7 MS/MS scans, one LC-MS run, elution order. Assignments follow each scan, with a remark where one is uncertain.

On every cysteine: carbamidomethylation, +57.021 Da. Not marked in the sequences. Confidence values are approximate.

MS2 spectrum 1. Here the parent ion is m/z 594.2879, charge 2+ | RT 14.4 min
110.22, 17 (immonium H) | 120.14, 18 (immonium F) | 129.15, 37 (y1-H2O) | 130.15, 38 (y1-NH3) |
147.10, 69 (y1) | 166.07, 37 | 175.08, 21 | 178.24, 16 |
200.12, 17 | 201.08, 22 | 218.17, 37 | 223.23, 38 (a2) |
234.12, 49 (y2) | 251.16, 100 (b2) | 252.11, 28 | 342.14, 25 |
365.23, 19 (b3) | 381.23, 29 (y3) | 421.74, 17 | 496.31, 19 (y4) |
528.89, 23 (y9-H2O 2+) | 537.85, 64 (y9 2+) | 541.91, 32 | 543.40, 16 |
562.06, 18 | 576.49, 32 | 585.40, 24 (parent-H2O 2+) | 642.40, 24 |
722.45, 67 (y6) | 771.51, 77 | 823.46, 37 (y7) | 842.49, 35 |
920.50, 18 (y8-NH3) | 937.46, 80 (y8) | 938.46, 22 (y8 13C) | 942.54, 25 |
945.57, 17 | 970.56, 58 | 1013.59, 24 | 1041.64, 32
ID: LHNTPEDFSK - 99%
Elemental formula: C52H78N14O18
Error: -0.5 ppm
Explained intensity: 56%
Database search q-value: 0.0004

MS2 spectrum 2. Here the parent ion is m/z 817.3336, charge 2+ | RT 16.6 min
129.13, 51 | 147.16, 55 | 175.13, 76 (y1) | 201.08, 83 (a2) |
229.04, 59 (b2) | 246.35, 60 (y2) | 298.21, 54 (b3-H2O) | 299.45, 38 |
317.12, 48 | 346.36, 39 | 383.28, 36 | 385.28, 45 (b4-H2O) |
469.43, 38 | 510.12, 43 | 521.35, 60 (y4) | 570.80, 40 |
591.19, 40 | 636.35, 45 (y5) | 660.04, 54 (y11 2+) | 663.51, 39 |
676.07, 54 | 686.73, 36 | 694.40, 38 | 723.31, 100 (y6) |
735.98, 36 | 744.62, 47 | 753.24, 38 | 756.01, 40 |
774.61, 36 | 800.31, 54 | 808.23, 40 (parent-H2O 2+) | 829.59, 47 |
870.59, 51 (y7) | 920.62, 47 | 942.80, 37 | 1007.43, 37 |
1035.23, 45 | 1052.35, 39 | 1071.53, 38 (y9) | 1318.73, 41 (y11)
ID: EVSSCSNM(ox)SDFQAR - 99%
Elemental formula: C63H100N20O27S2
Error: +1.1 ppm
Explained intensity: 42%
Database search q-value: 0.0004

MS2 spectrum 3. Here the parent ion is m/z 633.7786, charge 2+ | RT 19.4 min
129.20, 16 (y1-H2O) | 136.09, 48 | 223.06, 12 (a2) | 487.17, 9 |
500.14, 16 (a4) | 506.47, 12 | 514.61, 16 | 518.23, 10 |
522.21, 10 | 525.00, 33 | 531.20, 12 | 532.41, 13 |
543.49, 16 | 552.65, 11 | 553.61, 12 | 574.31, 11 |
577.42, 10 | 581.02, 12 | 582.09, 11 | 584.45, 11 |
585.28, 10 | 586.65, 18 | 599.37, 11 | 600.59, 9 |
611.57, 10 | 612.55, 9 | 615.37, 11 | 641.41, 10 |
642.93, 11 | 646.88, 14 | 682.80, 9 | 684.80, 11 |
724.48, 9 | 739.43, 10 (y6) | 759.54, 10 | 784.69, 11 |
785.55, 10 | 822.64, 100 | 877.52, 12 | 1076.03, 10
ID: YSNYTCM(ox)IAK - 60%; other - 40%

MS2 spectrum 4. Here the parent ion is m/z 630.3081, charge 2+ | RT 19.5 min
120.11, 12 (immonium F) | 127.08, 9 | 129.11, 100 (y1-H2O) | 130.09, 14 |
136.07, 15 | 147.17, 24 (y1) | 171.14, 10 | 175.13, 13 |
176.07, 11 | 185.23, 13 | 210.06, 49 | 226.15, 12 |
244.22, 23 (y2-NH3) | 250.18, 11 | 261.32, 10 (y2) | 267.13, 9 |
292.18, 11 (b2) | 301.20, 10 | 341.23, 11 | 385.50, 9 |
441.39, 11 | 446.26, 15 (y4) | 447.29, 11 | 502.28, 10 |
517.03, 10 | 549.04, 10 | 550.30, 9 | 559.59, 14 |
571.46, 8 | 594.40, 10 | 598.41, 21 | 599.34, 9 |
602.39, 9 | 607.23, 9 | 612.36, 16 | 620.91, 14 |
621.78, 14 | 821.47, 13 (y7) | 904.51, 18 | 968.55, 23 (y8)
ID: YKFDM(ox)IANNK - 99%
Elemental formula: C56H86N14O17S
Error: +0.0 ppm
Explained intensity: 36%
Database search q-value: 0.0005

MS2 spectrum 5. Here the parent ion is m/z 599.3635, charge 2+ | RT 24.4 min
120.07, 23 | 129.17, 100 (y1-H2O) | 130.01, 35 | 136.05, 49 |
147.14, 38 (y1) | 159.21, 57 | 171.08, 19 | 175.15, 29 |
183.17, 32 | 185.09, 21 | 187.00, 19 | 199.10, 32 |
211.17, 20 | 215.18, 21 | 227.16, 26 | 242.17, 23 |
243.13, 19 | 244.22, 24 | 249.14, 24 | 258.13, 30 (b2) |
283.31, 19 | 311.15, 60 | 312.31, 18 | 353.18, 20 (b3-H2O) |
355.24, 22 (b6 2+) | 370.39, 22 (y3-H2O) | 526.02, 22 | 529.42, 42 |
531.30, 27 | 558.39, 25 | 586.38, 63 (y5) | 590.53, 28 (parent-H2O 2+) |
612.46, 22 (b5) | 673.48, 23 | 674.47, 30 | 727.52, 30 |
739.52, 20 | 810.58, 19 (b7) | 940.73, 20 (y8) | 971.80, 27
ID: KEIQIPTLQK - 95%
Elemental formula: C54H96N14O16
Error: -0.4 ppm
Explained intensity: 32%
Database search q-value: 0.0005

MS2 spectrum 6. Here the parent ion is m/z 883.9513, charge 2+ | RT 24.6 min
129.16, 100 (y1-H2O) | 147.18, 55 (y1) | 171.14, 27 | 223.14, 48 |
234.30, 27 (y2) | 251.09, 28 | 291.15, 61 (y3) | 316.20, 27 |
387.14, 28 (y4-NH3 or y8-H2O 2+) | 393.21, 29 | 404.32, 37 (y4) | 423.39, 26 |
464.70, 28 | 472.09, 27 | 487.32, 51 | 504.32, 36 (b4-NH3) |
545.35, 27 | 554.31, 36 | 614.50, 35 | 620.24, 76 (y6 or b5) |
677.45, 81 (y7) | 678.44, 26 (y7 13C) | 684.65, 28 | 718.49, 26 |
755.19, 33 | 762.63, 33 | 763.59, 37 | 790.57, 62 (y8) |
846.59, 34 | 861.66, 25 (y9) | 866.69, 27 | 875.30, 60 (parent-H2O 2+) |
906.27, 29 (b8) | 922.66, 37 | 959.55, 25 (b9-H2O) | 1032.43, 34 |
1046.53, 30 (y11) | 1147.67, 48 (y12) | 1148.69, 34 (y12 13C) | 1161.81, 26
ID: KYNDVTNAALGSEIGSK - 99%
Elemental formula: C75H123N21O28
Error: +1.9 ppm
Explained intensity: 55%
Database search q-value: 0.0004

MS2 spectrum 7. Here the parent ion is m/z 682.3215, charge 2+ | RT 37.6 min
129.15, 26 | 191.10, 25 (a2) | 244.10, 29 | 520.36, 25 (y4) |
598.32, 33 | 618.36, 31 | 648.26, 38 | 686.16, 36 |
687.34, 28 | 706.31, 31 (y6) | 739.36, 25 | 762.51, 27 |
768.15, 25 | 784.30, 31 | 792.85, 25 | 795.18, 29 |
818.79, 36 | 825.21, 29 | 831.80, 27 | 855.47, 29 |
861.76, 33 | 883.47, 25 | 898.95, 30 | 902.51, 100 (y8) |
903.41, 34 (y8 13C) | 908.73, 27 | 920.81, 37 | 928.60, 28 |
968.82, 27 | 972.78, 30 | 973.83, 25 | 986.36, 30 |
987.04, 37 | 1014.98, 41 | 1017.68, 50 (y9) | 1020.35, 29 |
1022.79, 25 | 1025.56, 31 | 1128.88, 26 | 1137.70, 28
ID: SMQDPVADMLTR - 90%
Elemental formula: C55H94N16O20S2
Error: +0.9 ppm
Explained intensity: 21%
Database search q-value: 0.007

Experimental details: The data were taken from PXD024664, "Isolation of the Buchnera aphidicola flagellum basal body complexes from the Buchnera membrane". Organism of origin: Buchnera aphidicola str. APS (Acyrthosiphon pisum). Tests a procedure to isolate flagellum basal body complexes from the membrane of the aphid endosymbiont Buchnera aphidicola. Samples were taken at five successive purification steps (lysate, pH 10, first spin, third spin, final pellet) and analysed by proteomics to follow the enrichment of flagellum-related proteins. Experimental condition: strain: APS (symbiont of Acyrthosiphon pisum); material: Buchnera cells isolated from pea aphids; host: Acyrthosiphon pisum line LSR1, 4th instar. The proteins underwent trypsin digestion. The instrument used was Orbitrap Fusion. Fragment tolerance: 0.5 m/z.